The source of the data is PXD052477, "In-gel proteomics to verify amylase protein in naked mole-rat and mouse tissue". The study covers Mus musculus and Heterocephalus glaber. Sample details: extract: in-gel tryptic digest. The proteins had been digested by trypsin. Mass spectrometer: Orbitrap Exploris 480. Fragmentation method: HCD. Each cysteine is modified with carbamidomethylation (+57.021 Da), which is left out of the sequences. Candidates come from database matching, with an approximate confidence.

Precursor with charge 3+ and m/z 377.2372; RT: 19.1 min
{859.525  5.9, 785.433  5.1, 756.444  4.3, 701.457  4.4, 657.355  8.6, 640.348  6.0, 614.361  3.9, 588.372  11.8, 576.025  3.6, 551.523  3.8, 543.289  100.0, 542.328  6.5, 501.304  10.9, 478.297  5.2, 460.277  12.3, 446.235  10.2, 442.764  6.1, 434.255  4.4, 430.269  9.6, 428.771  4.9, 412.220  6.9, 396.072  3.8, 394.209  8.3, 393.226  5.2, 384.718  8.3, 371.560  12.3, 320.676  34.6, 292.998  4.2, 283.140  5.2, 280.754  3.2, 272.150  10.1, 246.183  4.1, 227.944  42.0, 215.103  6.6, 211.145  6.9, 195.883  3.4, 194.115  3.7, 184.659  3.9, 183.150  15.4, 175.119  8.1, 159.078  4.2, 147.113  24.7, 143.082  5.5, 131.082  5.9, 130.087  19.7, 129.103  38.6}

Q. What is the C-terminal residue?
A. K, that is, lysine.

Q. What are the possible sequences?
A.
#1 KAASALKDVVK	very strong, 99%

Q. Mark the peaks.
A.
ion	m/z
y1-H2O	129.10
y1-NH3	130.09
y1	147.11
y2	246.18
parent-NH3+++	371.56
b8-NH3++	384.72
b8++	393.23
b5-NH3	412.22
y8++	430.27
b9-NH3++	434.26
b9++	442.76
y4	460.28
y10++	501.30
b6	542.33
y5	588.37
y6	701.46
y8	859.53

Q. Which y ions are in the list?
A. y1, y2, y4, y5, y6, y8 and y10.

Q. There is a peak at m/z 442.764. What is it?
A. What appears at m/z 442.764 is b9++, namely the first 9 residues (KAASALKDV), charge 2+.

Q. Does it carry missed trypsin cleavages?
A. 2 left uncut: after K1 and K7.

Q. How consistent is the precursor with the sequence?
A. A theoretical m/z of 377.2362 puts the error at +2.8 ppm.